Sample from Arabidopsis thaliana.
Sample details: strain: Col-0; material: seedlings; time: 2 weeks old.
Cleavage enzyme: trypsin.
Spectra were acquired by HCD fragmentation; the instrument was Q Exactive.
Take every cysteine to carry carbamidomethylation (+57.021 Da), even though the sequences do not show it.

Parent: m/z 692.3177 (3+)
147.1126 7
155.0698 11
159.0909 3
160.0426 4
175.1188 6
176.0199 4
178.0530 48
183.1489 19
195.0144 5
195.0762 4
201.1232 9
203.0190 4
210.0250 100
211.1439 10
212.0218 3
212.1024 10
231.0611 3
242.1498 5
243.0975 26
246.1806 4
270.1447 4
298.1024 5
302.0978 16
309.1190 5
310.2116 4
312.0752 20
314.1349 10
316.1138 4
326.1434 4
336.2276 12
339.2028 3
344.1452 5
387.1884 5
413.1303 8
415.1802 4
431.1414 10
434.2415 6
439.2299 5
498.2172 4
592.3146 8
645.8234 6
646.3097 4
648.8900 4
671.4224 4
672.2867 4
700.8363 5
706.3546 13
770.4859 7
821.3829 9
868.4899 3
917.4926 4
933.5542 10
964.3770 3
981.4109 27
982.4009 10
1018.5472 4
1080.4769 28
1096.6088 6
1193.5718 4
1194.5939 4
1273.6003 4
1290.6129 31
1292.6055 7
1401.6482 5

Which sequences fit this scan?
(ac)-AEADDIQPIVCDNGTGMVK
Posterior probability: 0.99

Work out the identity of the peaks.
147.1126 (y1), 246.1806 (y2), 434.2415 (y4), 592.3146 (y6), 706.3546 (y7), 821.3829 (y8), 981.4109 (y9), 1080.4769 (y10), 1193.5718 (y11), 1290.6129 (y12), 243.0975 (b2), 314.1349 (b3), 964.3770 (y9-NH3), 1273.6003 (y12-NH3), 1401.6482 (y13-NH3), 700.8363 (y13-H2O^2+), 298.1024 (int. EAD-H2O), 302.0978 (int. ADD), 310.2116 (int. PIV), 316.1138 (int. EAD), 339.2028 (int. IQP), 344.1452 (int. DDI), 415.1802 (int. ADDI), 431.1414 (int. EADD)

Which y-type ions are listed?
y1, y2, y4, y6, y7, y8, y9, y10, y11 and y12.

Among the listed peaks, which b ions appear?
b2 and b3.